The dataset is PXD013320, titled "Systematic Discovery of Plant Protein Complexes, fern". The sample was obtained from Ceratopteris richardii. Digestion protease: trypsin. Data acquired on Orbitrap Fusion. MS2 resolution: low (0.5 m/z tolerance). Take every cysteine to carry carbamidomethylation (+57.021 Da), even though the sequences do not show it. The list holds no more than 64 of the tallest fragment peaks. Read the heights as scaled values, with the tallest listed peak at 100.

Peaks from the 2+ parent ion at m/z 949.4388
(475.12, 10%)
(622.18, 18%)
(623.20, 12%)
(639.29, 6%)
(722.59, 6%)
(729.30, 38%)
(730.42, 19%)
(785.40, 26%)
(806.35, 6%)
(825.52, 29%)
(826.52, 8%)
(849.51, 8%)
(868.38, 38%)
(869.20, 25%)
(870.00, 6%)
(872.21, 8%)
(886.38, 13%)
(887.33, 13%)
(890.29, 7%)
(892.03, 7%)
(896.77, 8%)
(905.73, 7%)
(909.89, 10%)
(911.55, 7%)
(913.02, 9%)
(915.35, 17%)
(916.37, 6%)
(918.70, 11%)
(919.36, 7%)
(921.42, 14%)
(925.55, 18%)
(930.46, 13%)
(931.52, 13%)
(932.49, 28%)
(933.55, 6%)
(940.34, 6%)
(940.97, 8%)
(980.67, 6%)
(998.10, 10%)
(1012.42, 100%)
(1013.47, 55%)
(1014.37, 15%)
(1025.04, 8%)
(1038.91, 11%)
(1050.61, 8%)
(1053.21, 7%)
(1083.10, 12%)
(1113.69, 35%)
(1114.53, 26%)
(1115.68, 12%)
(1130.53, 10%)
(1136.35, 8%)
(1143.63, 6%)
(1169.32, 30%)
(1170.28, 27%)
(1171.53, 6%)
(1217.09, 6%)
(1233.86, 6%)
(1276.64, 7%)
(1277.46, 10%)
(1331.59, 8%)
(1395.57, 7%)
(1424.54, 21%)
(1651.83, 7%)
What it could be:
- [-17.0265]-QHPEFYTPGEPSLEQR, 0.90
Calculated mass: 1896.8642 Da | Bonds covered: 7 of 15 | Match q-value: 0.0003 | Residues whose order the peaks leave open: Q1-H2, P3-E4, G9-E10, P11-R16
Fragment matches:
m/z 1012.42: y9
m/z 1013.47: y9 isotope
m/z 729.30: y6
m/z 868.38: b7-H2O
m/z 1113.69: y10
m/z 1169.32: b10
m/z 825.52: y14²⁺
m/z 1170.28: b10 isotope
m/z 785.40: b6
m/z 1114.53: y10 isotope
m/z 730.42: y6 isotope
m/z 622.18: b5
m/z 915.35: y8
m/z 886.38: b7
m/z 475.12: b4
m/z 1276.64: y11
m/z 940.34: p-H2O²⁺
m/z 916.37: y8 isotope